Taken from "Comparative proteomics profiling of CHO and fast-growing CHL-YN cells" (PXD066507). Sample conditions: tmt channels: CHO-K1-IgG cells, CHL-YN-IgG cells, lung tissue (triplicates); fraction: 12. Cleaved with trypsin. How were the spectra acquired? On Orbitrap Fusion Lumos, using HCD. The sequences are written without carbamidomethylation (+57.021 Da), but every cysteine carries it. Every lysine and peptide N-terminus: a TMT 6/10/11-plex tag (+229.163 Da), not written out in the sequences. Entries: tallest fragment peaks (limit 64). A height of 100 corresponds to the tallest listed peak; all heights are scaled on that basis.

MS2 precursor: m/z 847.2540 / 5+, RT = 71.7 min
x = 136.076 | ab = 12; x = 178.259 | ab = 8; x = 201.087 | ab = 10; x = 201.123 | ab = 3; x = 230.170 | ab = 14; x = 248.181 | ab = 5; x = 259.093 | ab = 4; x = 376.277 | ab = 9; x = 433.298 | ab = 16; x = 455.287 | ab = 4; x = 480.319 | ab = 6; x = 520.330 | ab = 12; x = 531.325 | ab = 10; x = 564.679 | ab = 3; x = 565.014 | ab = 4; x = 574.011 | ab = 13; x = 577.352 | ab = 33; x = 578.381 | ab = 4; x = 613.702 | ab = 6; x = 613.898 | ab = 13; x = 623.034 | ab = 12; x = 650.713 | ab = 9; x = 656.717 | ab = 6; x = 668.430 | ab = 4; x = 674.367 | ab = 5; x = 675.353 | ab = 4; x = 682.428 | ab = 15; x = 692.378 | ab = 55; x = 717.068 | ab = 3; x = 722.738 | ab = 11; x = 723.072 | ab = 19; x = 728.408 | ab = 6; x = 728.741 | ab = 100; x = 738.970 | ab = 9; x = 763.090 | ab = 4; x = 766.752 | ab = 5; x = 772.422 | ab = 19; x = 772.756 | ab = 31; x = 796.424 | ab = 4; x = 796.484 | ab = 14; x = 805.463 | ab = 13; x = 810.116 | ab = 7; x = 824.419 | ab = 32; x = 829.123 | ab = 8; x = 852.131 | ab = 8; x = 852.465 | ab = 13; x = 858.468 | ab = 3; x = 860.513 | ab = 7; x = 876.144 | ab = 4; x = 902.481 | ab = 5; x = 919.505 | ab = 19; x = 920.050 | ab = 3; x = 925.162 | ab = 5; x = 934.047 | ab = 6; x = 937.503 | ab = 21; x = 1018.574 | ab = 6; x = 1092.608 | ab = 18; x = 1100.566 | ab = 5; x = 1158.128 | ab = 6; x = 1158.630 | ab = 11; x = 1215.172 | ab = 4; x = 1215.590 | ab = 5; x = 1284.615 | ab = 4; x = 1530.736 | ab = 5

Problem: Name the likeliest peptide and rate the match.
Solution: TIGTKPVAHIDQFTTDMLGSAELAEEVNLN[Deamidated]GSGK
Confidence: confident

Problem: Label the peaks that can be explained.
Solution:
AE internal	201.09
tag ion	230.17
EE internal	259.09
y1	376.28
y2	433.30
b9 3+	455.29
b5 2+	480.32
y3	520.33
b11 3+	531.33
b12 3+	574.01
y4	577.35
b7 2+	578.38
b8 2+	613.90
b13 3+	623.03
b14 3+	656.72
y5-H2O	674.37
y5-NH3	675.35
b9 2+	682.43
y5	692.38
b16 3+	728.74
b10 2+	738.97
b17 3+	772.42
b17 3+ isotope	772.76
b11 2+	796.48
y6	805.46
b18 3+	810.12
b19 3+	829.12
b12 2+	860.51
y7-NH3	902.48
y7	919.51
b13 2+	934.05
y8	1018.57
b16 2+	1092.61
b17 2+	1158.13
b17 2+ isotope	1158.63
y27-NH3 2+	1530.74

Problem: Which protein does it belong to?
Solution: T-complex protein 1 subunit delta (Cct4, A0A8C2MDL6), residues 339 to 372; it is shared, with other genes numbering 1.

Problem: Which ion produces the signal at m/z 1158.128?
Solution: The peak at m/z 1158.128 is b17 2+: the first 17 residues (TIGTKPVAHIDQFTTDM), charge 2+.

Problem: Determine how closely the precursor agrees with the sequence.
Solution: Theory gives m/z 847.2531; the error is then +1.1 ppm.

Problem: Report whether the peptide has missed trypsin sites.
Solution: Missed cleavages: none.